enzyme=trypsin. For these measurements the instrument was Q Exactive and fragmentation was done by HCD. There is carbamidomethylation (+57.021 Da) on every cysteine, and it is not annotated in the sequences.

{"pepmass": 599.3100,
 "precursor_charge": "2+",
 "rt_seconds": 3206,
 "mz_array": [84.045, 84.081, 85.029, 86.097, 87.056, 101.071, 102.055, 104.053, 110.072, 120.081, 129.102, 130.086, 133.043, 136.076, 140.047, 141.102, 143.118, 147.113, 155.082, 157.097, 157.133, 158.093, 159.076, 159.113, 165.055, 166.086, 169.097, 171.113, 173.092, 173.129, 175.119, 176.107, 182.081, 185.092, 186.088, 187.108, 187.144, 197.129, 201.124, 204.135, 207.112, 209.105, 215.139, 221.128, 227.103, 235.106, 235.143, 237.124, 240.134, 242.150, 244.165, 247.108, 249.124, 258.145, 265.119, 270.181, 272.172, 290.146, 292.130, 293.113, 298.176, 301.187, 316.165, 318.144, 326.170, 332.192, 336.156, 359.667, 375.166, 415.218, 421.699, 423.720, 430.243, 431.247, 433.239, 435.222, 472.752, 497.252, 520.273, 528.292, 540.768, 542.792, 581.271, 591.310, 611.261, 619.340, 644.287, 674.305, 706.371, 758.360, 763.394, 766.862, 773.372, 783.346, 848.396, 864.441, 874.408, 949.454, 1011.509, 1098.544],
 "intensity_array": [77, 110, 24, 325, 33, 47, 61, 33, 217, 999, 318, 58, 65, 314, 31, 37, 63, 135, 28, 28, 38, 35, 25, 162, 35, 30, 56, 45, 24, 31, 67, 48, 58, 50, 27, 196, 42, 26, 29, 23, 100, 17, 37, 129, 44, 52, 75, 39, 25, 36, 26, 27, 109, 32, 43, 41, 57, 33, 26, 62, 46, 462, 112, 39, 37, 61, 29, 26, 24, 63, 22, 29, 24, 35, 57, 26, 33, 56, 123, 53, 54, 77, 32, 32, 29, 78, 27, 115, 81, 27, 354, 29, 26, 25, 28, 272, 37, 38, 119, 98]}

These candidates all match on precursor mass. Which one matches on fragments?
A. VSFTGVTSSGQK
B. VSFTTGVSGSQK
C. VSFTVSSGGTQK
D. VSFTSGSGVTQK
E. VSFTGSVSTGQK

Answer: E
Matched ions (b and y): 10 for A, 7 for B, 8 for C, 8 for D and 12 for E.

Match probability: 99%
Explained peaks: 147.113 is y(1) | 332.192 is y(3) | 433.239 is y(4) | 520.273 is y(5) | 619.340 is y(6) | 706.371 is y(7) | 763.394 is y(8) | 864.441 is y(9) | 1011.509 is y(10) | 1098.544 is y(11) | 187.108 is b(2) | 435.222 is b(4) | 129.102 is y(1)-H2O | 130.086 is y(1)-NH3 | 258.145 is y(2)-NH3 | 423.720 is y(9)-H2O++ | 497.252 is y(10)-H2O++ | 540.768 is y(11)-H2O++ | 169.097 is b(2)-H2O | 316.165 is b(3)-H2O | 159.113 is a(2) | 318.144 is SFT-H2O internal | 336.156 is SFT internal | 84.045 is Imm-Q-NH3 | 84.081 is Imm-K-NH3 | 101.071 is Imm-Q | 120.081 is Imm-F